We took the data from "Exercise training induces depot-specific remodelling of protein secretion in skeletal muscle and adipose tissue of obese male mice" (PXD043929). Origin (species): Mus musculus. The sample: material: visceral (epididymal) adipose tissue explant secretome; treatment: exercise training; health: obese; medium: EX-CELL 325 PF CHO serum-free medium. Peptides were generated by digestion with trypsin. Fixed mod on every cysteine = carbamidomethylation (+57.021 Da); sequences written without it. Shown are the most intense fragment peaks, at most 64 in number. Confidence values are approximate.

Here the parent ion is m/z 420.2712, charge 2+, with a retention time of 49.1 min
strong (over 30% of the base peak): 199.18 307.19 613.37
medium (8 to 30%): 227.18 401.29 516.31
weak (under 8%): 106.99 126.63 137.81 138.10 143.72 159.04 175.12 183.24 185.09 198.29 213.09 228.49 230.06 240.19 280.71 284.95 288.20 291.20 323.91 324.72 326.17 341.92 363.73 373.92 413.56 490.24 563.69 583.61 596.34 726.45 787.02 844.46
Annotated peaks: y1 = 175.12; y2 = 288.20; y3 = 401.29; y4 = 516.31; y5 = 613.37; y5^2+ = 307.19; y6 = 726.45; y6^2+ = 363.73; b2 = 227.18; y5-17 = 596.34; a2 = 199.18; internal PD-28 = 185.09; internal PD = 213.09; internal LPD = 326.17
Rank 1: ILPDILR
Match confidence: toss-up, 45%
Other contenders: ILPDIIR, toss-up, 45%; LLPEVLR, long shot, 10%